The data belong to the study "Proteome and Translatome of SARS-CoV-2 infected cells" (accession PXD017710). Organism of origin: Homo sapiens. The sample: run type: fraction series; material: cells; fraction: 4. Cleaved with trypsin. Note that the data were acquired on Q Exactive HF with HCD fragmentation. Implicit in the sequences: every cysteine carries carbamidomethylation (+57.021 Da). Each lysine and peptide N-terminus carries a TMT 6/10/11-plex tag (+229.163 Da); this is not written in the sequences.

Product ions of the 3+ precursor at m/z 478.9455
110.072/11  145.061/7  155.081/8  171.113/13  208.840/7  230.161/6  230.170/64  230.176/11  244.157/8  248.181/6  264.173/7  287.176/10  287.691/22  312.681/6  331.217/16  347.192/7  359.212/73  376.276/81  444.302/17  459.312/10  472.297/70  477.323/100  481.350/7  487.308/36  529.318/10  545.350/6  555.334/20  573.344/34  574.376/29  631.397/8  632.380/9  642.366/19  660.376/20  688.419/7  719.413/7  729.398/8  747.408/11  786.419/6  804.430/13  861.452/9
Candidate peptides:
1) ELTSSGGPTK (confident)
PTMs: only the fixed ones | Chemical formula: C56[13C]8H109N13[15N]2O21 | Calculated mass: 1433.8132 Da | Explained intensity: 83% | Bond coverage: 9 of 9 | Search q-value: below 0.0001 | From protein: Nucleoporin SEH1 (SEH1L, Q96EE3) | Species: Homo sapiens
Peak annotations: 145.061 is SG internal, 155.081 is GP internal, 230.161 is y2-18^2, 230.170 is cleaved tag, 287.691 is y3^2, 331.217 is a1, 359.212 is b1, 376.276 is y1, 444.302 is a2, 459.312 is y2-18, 472.297 is b2, 477.323 is y2, 545.350 is a3, 555.334 is b3-18, 573.344 is b3, 574.376 is y3, 631.397 is y4, 632.380 is a4, 642.366 is b4-18, 660.376 is b4, 688.419 is y5, 719.413 is a5, 729.398 is b5-18, 747.408 is b5, 786.419 is b6-18, 804.430 is b6, 861.452 is b7